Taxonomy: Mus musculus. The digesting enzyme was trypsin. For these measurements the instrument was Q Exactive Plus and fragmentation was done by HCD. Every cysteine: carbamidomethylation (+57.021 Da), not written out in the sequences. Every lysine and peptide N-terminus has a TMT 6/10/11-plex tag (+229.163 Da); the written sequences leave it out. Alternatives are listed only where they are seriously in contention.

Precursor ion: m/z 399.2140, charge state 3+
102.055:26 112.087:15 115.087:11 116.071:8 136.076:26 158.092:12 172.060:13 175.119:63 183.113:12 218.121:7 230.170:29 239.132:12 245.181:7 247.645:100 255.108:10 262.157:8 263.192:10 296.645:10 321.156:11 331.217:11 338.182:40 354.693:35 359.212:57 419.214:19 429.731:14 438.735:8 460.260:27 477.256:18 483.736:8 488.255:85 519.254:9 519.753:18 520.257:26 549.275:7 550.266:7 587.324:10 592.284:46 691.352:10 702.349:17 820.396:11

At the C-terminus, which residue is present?
Arginine (R)

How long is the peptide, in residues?
The peptide has 7 residues.

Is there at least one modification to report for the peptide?
No, none.

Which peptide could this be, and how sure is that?
  EEVDRYR (confidence 0.99)

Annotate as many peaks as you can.
247.645 = y3^2+, 488.255 = b2, 175.119 = y1, 359.212 = b1, 592.284 = y4-NH3, 338.182 = y2, 354.693 = y5^2+, 230.170 = whole tag, 460.260 = a2, 102.055 = imm(E), 136.076 = imm(Y), 419.214 = y6^2+, 477.256 = y3-NH3, 702.349 = b4, 112.087 = imm(R-NH3), 429.731 = b5^2+, 158.092 = y1-NH3, 239.132 = y3-NH3^2+, 321.156 = y2-NH3, 331.217 = a1, 820.396 = y6-NH3, 691.352 = y5-NH3, 296.645 = y4-NH3^2+, 587.324 = b3